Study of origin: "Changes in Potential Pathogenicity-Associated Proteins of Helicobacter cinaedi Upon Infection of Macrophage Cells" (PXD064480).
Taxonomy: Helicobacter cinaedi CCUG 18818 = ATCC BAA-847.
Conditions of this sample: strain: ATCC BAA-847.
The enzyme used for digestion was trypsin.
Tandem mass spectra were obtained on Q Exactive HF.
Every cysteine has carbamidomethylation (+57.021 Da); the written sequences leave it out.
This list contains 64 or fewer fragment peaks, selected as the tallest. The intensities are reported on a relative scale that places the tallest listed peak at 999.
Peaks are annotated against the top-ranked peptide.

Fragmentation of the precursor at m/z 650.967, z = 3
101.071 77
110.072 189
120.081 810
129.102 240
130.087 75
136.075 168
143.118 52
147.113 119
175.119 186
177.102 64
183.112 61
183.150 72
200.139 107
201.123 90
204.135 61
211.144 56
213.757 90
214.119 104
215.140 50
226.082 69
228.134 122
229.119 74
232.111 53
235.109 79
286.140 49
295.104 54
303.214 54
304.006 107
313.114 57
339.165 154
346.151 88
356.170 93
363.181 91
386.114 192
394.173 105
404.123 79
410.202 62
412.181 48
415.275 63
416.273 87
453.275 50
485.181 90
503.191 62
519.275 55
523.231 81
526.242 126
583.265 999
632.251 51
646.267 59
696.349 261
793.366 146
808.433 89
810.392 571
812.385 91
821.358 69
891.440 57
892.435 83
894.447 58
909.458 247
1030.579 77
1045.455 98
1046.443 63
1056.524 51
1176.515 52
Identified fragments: 175.12 y(1)+ +R, 363.18 y(3)+ +GM, 526.24 y(4)+ +Y, 583.27 y(5)+ +G, 696.35 y(6)+ +I, 810.39 y(7)+ +N, 909.46 y(8)+ +V, 1056.52 y(9)+ +F, 404.12 b(3)+ +ENC, 503.19 b(4)+ +V, 346.15 y(3)-NH3+, 793.37 y(7)-NH3+, 892.44 y(8)-NH3+, 226.08 b(2)-H2O+, 386.11 b(3)-H2O+, 485.18 b(4)-H2O+, 632.25 b(5)-H2O+, 200.14 int(NI-CO), 214.12 int(VN), 228.13 int(NI), 235.11 int(FS), 120.08 immonium F, 136.08 immonium Y
Best hit: ENCVFSTGFVNIGYGMR - 0.99
Calculated mass: 1949.8764 Da
Matched intensity: 59%
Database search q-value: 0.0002
Residues whose order the peaks leave open: E1-C3, F5-G8, G15-M16